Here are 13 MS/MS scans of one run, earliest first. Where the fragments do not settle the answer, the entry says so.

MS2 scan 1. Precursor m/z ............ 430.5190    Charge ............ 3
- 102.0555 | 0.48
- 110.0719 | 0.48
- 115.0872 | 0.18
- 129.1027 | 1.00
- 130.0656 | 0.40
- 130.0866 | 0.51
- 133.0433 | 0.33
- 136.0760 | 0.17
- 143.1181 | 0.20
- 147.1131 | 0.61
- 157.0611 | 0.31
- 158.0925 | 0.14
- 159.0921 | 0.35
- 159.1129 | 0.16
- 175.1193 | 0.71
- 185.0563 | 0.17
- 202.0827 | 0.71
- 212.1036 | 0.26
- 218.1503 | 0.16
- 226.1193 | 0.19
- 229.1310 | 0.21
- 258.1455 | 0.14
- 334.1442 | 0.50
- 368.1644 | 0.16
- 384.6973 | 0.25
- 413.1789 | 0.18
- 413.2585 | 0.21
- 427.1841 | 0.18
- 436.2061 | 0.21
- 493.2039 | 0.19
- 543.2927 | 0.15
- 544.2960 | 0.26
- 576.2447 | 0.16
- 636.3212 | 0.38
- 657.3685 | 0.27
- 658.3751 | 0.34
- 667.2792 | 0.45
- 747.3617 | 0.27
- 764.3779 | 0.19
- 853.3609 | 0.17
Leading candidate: HREEDWC(+57.02)EK with an M+1 precursor
Estimated probability: 98%
Peak assignments: immonium E = 102.0555; immonium H = 110.0719; y1-18 = 129.1027; y1-17 = 130.0866; immonium C(cam) = 133.0433; y1 = 147.1131; immonium W = 159.0921; y2-18 = 258.1455; b5^2 = 334.1442; b6^2 = 427.1841; y8^2 = 576.2447; b5 = 667.2792; b6 = 853.3609

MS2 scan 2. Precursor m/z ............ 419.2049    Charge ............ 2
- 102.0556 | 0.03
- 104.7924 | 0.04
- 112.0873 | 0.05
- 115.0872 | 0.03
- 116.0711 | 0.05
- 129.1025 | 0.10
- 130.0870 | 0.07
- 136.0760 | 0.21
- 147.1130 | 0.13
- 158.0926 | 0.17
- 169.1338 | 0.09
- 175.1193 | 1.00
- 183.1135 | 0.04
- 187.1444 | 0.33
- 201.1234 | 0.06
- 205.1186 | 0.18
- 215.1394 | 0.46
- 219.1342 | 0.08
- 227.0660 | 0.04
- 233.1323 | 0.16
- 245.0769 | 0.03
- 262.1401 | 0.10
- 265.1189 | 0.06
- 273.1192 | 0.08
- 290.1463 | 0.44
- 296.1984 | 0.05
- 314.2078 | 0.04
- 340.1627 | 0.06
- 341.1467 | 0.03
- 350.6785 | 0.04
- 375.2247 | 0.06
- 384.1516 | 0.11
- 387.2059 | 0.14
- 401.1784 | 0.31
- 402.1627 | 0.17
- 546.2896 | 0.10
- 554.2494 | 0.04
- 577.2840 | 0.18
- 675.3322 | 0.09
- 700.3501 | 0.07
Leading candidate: M(+15.99)ISDIDK
Estimated probability: 65%
Other possibilities: M(+15.99)LDSVEK, 5%; another sequence or form, 30%
Another sequence also explains some of the peaks.
Peak assignments (best match): y1-18 = 129.1025; y1-17 = 130.0870; y1 = 147.1130; a2 = 233.1323; y2 = 262.1401; y3 = 375.2247; precursor-64^2 = 387.2059; y5 = 577.2840

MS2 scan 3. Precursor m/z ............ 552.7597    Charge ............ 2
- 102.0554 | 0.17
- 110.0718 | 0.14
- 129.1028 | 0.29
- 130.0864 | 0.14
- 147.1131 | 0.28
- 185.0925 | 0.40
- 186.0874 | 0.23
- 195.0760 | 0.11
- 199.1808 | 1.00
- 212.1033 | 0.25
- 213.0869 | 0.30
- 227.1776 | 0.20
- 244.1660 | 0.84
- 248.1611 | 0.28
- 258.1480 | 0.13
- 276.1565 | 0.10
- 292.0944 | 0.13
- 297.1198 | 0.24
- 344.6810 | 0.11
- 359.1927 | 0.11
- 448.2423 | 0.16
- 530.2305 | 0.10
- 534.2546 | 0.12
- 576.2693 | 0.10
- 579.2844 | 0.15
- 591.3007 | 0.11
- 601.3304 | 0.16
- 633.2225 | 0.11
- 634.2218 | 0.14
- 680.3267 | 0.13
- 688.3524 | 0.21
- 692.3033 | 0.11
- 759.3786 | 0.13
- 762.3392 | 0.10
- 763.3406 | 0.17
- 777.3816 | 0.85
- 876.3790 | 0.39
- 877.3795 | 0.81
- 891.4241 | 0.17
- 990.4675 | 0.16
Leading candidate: DPNPTMAETK with an M+1 precursor
Estimated probability: 99%
Peak assignments: immonium E = 102.0554; y1-18 = 129.1028; y1-17 = 130.0864; y1 = 147.1131; a2 = 185.0925; b2-18 = 195.0760; b2 = 213.0869; y2 = 248.1611; y3-18 = 359.1927; y4 = 448.2423; internal PTMAE = 530.2305; y5 = 579.2844; y6 = 680.3267; y7-18 = 759.3786; y7 = 777.3816; y8 = 891.4241

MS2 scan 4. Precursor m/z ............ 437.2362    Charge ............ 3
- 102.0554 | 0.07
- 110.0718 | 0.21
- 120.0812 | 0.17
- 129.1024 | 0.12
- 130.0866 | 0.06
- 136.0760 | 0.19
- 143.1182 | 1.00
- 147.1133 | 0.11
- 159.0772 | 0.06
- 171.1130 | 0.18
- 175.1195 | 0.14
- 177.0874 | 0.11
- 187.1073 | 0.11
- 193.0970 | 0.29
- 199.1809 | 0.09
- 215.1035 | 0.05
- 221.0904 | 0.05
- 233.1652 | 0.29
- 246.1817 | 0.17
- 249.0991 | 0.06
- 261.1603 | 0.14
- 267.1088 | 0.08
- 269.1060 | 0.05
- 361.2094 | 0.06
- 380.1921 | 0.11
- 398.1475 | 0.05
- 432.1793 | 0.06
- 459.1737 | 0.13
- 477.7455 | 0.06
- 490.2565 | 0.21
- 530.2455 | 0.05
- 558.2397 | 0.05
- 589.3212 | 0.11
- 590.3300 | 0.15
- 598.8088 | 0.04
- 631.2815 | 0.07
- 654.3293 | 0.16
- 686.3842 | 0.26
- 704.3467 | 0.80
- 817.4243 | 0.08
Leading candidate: ILEHMPVTNQK
Estimated probability: 99%
Error: +0.6 ppm
Peak assignments: immonium E = 102.0554; immonium H = 110.0718; y1-18 = 129.1024; y1-17 = 130.0866; y1 = 147.1133; a2 = 199.1809; y8^2 = 477.7455; y10^2 = 598.8088; y6 = 686.3842; y7 = 817.4243

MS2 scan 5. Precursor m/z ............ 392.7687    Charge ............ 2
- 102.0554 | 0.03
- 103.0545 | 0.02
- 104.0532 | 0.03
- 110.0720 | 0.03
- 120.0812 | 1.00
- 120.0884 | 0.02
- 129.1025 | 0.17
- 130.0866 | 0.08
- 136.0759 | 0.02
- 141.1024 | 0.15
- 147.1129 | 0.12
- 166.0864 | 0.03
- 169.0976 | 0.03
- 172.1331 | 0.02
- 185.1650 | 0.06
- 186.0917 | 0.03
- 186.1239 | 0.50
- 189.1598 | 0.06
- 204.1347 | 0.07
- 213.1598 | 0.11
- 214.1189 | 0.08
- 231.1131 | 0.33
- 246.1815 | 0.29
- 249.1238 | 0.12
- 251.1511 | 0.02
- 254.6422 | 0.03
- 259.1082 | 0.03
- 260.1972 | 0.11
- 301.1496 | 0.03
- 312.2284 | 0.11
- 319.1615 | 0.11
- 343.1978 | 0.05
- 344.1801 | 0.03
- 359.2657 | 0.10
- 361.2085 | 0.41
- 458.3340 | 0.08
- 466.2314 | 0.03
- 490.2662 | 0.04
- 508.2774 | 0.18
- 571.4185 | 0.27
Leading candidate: (+57.02)-GVLVVLK
Estimated probability: 55%
Other possibilities: NVLVVLK, 15%; another sequence or form, 30%
Another sequence also explains some of the peaks.
Peak assignments (best match): y1-18 = 129.1025; y1-17 = 130.0866; y1 = 147.1129; a2 = 186.1239; b2 = 214.1189; y2 = 260.1972; internal VLV = 312.2284; y3 = 359.2657; y4 = 458.3340; y5 = 571.4185

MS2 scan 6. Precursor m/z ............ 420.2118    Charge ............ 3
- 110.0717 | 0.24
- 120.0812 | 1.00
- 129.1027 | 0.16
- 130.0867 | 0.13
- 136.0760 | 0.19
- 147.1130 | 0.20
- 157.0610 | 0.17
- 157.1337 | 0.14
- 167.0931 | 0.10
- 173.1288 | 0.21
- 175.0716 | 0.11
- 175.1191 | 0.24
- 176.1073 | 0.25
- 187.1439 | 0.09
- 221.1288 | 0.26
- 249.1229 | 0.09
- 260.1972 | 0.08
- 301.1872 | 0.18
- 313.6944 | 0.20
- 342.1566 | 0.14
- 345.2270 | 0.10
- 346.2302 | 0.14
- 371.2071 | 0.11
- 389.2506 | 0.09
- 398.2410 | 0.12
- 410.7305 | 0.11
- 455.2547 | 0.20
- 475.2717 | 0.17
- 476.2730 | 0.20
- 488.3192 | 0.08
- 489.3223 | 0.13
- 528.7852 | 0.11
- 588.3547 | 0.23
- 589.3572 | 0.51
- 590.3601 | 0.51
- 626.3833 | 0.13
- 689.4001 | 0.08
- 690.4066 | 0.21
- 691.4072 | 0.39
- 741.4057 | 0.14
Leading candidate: SDFH(+57.02)LFGPPGK
Estimated probability: 65%
Other possibilities: another sequence or form, 35%
Peak assignments: immonium H = 110.0717; immonium F = 120.0812; y1-18 = 129.1027; y1-17 = 130.0867; y1 = 147.1130; a2 = 175.0716; y3 = 301.1872; y4 = 398.2410; y9^2 = 528.7852

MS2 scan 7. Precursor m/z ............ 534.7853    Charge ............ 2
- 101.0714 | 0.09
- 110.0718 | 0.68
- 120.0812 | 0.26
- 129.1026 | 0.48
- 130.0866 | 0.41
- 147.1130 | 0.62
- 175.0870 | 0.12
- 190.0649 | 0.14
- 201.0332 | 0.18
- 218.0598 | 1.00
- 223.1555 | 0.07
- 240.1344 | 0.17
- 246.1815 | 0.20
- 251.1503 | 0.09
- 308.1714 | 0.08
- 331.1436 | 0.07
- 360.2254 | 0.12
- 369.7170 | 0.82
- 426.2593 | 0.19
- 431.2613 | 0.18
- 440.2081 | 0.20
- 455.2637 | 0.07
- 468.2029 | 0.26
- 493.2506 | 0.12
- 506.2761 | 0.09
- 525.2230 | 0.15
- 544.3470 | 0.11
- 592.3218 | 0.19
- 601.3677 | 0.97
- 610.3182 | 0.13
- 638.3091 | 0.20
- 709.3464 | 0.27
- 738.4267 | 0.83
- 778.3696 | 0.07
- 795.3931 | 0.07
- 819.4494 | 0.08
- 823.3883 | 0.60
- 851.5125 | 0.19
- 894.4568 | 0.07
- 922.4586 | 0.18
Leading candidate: GC(+57.02)IHGLANVK
Estimated probability: 99%
Error: +1.4 ppm
Peak assignments: immonium H = 110.0718; y1-18 = 129.1026; y1-17 = 130.0866; y1 = 147.1130; a2 = 190.0649; b2 = 218.0598; internal IH-28 = 223.1555; y2 = 246.1815; internal IH = 251.1503; internal IHG = 308.1714; b3 = 331.1436; y3 = 360.2254; y7^2 = 369.7170; y8^2 = 426.2593; y4 = 431.2613; a4 = 440.2081; b4 = 468.2029; y9^2 = 506.2761; b5 = 525.2230; y5 = 544.3470; y6 = 601.3677; a6 = 610.3182; b6 = 638.3091; b7 = 709.3464; y7 = 738.4267; a8 = 795.3931; b8 = 823.3883; y8 = 851.5125; a9 = 894.4568; b9 = 922.4586

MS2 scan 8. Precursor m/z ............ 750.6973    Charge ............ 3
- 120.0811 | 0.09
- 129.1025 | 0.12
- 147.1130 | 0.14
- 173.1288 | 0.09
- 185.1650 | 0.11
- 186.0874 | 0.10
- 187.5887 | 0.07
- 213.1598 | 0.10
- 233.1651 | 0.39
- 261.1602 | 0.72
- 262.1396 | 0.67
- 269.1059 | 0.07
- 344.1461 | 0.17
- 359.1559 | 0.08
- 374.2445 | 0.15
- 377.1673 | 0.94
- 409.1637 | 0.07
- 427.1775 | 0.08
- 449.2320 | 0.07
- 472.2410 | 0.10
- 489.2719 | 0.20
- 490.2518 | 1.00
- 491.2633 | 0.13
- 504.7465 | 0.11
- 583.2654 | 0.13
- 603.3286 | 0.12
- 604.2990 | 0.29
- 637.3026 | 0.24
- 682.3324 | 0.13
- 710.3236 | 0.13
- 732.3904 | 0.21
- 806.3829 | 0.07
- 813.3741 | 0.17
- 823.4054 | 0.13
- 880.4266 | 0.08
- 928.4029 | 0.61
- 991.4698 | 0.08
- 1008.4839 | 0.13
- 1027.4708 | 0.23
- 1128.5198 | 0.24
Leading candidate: QQHGSTAIGQITVDMVYGGMR with an M+1 precursor
Estimated probability: 99%
Peak assignments: b10^2 = 504.7465; y5 = 583.2654; y6 = 682.3324; b7 = 710.3236; b8-17 = 806.3829; y7 = 813.3741; b8 = 823.4054; b9 = 880.4266; y8 = 928.4029; b10 = 1008.4839; y9 = 1027.4708; y10 = 1128.5198

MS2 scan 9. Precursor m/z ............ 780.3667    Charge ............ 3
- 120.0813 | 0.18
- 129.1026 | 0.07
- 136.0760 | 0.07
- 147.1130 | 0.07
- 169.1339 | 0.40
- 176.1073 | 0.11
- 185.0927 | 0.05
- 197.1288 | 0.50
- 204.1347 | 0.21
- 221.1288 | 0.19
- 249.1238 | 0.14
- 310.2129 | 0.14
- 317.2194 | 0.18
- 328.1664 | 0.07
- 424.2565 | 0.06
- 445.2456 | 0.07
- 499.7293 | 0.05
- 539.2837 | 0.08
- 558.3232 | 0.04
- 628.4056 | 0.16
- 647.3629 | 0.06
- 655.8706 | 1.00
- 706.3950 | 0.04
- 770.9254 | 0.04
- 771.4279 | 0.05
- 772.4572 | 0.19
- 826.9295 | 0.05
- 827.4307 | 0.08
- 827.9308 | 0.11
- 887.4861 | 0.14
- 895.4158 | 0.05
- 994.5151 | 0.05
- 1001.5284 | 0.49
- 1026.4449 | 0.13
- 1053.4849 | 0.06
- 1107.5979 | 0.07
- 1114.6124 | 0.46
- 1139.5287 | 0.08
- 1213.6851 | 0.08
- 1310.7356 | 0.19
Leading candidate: C(+57.02)AQFHPDGLIFGTGTM(+15.99)DSQIK
Estimated probability: 80%
Other possibilities: another sequence or form, 20%
Peak assignments: immonium F = 120.0813; y1-18 = 129.1026; y1 = 147.1130; y8 = 895.4158; b9 = 1026.4449; y10 = 1053.4849; b10 = 1139.5287

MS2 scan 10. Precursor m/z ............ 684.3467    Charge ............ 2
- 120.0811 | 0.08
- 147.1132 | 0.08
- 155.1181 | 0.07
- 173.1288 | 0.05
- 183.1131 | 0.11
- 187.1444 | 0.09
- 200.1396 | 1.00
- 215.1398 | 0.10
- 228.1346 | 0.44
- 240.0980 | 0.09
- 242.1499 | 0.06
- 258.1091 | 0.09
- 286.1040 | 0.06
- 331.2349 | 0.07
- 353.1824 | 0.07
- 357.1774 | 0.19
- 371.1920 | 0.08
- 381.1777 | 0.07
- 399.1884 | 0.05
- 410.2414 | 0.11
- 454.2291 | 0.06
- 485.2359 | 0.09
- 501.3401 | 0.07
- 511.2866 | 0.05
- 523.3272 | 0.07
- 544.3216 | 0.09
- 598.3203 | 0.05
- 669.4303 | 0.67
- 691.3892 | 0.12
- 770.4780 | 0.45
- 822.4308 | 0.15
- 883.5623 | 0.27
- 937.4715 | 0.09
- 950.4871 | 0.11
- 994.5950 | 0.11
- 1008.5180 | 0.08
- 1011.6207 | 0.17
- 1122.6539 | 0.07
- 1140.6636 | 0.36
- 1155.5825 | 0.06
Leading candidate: ESSLQMFGQLAR with an M+1 precursor
Estimated probability: 90%
Peak assignments: immonium F = 120.0811; b3-18 = 286.1040; b4-18 = 399.1884; y5 = 544.3216; y6 = 691.3892; y7 = 822.4308; y8 = 950.4871

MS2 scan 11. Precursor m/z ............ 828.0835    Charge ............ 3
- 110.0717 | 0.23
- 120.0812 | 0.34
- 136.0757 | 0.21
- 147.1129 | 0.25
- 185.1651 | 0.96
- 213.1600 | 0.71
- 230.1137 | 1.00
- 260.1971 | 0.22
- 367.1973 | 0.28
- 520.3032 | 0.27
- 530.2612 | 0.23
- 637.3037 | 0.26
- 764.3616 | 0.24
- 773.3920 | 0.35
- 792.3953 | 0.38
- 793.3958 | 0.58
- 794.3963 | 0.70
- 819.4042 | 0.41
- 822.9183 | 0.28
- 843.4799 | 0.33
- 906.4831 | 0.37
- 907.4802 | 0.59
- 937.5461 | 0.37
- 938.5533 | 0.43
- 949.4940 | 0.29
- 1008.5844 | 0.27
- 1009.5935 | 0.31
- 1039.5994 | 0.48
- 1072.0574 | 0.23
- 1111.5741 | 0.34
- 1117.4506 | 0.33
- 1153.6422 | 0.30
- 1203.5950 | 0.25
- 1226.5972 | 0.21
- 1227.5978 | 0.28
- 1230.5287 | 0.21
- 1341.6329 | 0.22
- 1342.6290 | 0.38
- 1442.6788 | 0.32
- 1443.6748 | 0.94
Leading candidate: NSSAEYHVNN(+0.98)LVNPVLFHEGLK
Estimated probability: 40%
Other possibilities: N(+0.98)SSAEYHVNNLVNPVLFHEGLK, 25%; NSSAEYHVN(+0.98)NLVNPVLFHEGLK, 20%; another sequence or form, 15%
The fragments leave the site open.
Peak assignments (best match): immonium H = 110.0717; immonium F = 120.0812; immonium Y = 136.0757; y1 = 147.1129; y2 = 260.1971; y9^2 = 520.3032; y7 = 843.4799; y16-17^2 = 907.4802; y9 = 1039.5994; b10 = 1117.4506; y10 = 1153.6422; b11 = 1230.5287; b13 = 1443.6748

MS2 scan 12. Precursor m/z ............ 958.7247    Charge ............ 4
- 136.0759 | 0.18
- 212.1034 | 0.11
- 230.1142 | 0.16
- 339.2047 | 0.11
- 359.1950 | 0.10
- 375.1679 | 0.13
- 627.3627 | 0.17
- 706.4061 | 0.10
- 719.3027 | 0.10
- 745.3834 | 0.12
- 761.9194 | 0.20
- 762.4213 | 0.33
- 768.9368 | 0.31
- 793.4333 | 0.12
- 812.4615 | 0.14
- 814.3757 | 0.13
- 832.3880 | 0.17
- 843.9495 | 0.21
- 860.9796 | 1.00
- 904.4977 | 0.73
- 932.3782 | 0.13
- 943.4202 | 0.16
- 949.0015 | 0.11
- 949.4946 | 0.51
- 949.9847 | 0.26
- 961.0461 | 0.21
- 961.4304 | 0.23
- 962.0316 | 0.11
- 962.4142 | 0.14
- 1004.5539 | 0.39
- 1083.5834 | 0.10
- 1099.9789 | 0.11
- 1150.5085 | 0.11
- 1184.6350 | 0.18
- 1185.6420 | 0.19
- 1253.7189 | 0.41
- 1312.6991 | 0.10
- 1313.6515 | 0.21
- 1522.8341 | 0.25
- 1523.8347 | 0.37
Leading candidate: GSGDASLMLEPSSGSC(+57.02)SSLSLSPSPSVPLHLSPHTPVR with an M+1 precursor
Estimated probability: 90%
Peak assignments: y11^2 = 627.3627; y6 = 706.4061; b8 = 719.3027; y14^2 = 768.9368; y7 = 793.4333; y15^2 = 812.4615; b9-18 = 814.3757; b9 = 832.3880; y16^2 = 860.9796; y17^2 = 904.4977; b10-18 = 943.4202; y18^2 = 961.0461; b10 = 961.4304; y19^2 = 1004.5539; y11 = 1253.7189

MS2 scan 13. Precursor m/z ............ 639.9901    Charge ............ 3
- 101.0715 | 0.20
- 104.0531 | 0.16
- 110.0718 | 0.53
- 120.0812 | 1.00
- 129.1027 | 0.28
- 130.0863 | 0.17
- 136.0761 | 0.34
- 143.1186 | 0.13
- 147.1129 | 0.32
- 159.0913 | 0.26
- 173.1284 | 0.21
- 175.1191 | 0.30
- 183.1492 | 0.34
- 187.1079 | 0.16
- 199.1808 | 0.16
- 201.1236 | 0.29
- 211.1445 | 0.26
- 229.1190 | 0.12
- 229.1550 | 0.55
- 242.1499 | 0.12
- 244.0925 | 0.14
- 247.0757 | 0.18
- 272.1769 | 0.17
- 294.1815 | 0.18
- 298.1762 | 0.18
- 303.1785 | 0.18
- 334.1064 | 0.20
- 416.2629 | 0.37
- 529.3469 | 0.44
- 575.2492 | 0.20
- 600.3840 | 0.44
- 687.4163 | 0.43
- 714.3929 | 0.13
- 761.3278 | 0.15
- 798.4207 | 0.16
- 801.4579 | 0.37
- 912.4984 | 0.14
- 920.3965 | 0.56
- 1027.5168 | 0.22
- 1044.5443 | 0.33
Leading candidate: MDSLQWIDQNSALLQR
Estimated probability: 99%
Error: +3.7 ppm
Peak assignments: immonium Q = 101.0715; immonium M = 104.0531; immonium W = 159.0913; y1 = 175.1191; b2 = 247.0757; y2 = 303.1785; b3 = 334.1064; y3 = 416.2629; y4 = 529.3469; b5 = 575.2492; y5 = 600.3840; y6 = 687.4163; b6 = 761.3278; y7 = 801.4579; y8-17 = 912.4984; y9-17 = 1027.5168; y9 = 1044.5443

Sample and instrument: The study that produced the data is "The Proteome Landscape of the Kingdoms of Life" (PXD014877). Experimental condition: organism: Gallus gallus; fraction: high-pH fraction 7. For digestion, trypsin was used. Fragment spectra were generated by HCD and measured on Q Exactive.